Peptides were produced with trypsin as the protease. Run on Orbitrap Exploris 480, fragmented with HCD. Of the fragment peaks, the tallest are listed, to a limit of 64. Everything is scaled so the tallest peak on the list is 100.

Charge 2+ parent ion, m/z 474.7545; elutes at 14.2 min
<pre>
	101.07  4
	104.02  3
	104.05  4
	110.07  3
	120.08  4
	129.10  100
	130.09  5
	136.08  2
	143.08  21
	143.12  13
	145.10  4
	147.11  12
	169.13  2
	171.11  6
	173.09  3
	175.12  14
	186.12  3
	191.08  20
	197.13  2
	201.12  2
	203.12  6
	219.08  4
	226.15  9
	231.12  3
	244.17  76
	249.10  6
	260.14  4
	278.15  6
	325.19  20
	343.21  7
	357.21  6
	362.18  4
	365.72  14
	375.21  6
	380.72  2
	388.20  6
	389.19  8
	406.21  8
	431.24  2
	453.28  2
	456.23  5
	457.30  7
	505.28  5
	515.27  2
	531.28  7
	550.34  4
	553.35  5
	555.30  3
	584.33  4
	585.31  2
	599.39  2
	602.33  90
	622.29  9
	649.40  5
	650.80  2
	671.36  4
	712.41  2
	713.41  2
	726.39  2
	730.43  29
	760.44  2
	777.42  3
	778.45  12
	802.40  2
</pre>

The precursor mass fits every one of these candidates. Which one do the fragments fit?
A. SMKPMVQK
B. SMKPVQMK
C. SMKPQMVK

Answer B: SMKPVQMK. Matched b and y ions: 8 for A, 11 for B and 8 for C.

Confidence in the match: 0.99
Peak identities: 101.07 imm(Q) | 104.05 imm(M) | 129.10 y(1)-H2O | 130.09 y(1)-NH3 | 147.11 y(1) | 191.08 a(2) | 219.08 b(2) | 260.14 y(2)-H2O | 278.15 y(2) | 325.19 int PVQ | 357.21 y(6)-NH3++ | 365.72 y(6)++ | 388.20 y(3)-H2O | 389.19 y(3)-NH3 | 406.21 y(3) | 431.24 y(7)++ | 453.28 int KPVQ | 456.23 int PVQM | 505.28 y(4) | 585.31 y(5)-NH3 | 602.33 y(5) | 671.36 b(6) | 730.43 y(6) | 802.40 b(7)